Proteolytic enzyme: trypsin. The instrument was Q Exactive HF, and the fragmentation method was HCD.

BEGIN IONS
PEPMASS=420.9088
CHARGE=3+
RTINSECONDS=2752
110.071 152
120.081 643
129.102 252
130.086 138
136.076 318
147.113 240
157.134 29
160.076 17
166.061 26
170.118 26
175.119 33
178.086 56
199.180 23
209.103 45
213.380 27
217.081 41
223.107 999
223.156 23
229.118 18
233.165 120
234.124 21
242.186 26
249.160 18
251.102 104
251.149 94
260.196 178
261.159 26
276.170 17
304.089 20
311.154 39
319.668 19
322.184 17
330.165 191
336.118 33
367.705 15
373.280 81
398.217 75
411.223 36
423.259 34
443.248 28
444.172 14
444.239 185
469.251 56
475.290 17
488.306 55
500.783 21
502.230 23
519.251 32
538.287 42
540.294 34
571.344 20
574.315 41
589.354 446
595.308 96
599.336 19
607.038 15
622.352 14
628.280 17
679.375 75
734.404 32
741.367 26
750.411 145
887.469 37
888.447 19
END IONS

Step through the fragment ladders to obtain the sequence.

At charge 3+, a precursor m/z of 420.9088 gives a neutral mass of 1259.705 Da.

y series, read from the C-terminus, beginning at water plus a proton (19.018):
y1 147.113: +128.095 = K
y2 260.196: +113.083 = L/I
y4 475.290: +215.094 = perhaps N + T, or Q + S (order unknown)
y5 622.352: +147.062 = F
y6 679.375: +57.023 = G
y7 750.411: +71.036 = A
Step from the final y ion to the whole peptide (MH+): 510.30 = residues left unassigned

b series, reading in from the N-terminus, initial value a proton (1.007):
b2 261.159: +260.152 = perhaps F + L/I (order unknown)
b(n) 887.469: +626.310 = residues left unassigned
Delta mass, final b ion to full peptide (MH+ minus water): 355.23 = residues left unassigned

Across the two ladders, b 261.159 to the complement of y 750.411: 250.15 = perhaps H + L/I (order unknown)
Across the two ladders, b 887.469 to the complement of y 475.290: 101.04 = T
Across the two ladders, b 887.469 to the complement of y 260.196: 114.05 = N

Result: {260.152}{250.15}AGFTNLK, incomplete where a mass is shown. L = Leu or Ile.

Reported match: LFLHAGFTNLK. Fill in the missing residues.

260.152 = LF (calculated 260.152)
250.15 = LH (calculated 250.143)
Calculated mass 1259.703 Da; observed 1259.705 Da.

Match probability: 0.99
Ion assignments: 120.081 (F immonium), 129.102 (y1-H2O), 147.113 (y1), 444.239 (b8^2), 260.196 (y2), 110.071 (H immonium), 750.411 (y7), 130.086 (y1-NH3), 233.165 (a2), 398.217 (internal FLH), 679.375 (y6), 574.315 (y10^2), 887.469 (b8), 242.186 (y2-H2O), 261.159 (b2), 500.783 (y9^2), 322.184 (internal LHA), 475.290 (y4), 622.352 (y5)